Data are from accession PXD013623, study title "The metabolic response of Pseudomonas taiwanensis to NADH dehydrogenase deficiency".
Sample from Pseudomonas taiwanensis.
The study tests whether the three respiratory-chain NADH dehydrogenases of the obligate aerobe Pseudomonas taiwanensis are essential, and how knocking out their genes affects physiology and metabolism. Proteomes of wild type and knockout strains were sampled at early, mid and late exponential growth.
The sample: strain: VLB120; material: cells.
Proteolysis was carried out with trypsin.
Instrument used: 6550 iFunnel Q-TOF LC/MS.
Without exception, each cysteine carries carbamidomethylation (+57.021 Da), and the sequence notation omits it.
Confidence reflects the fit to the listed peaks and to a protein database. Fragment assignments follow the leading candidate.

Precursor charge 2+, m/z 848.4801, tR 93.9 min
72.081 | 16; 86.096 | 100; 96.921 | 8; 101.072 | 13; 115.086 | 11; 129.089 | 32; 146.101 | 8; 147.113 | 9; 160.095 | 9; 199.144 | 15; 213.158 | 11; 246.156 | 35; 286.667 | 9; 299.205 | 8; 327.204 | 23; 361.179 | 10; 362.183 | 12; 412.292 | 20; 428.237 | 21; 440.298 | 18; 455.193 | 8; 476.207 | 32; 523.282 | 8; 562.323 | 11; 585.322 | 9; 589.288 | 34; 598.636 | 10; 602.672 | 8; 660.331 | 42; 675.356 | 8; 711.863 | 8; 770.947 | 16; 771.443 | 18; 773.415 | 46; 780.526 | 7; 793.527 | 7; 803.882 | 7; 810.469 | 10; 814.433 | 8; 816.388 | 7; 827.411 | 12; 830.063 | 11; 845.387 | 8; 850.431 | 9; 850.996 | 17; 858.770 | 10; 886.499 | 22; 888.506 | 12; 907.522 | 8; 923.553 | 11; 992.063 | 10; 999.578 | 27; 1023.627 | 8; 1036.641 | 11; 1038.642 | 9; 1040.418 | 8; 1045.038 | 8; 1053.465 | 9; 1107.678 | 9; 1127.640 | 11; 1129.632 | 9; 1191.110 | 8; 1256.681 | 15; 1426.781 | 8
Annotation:
246.156	y2 +AR
361.179	y3 +D
476.207	y4 +D
589.288	y5 +I
660.331	y6 +A
773.415	y7 +L
886.499	y8 +L
999.578	y9 +L
1127.640	y10 +Q
1256.681	y11 +E
1426.781	y13 +GL
327.204	b4
810.469	b8
923.553	b9 +L
1036.641	b10 +L
1107.678	b11 +A
299.205	a4
213.158	int. VL
72.081	Imm-V
86.096	Imm-L/I
101.072	Imm-Q
Call: GVLGLEQLLLAIDDAR
Posterior probability: 0.99
Precursor mass error: -6.5 ppm
Matched intensity: 51%
Protein's organism: Pseudomonas taiwanensis
Observed mass: 1694.946 Da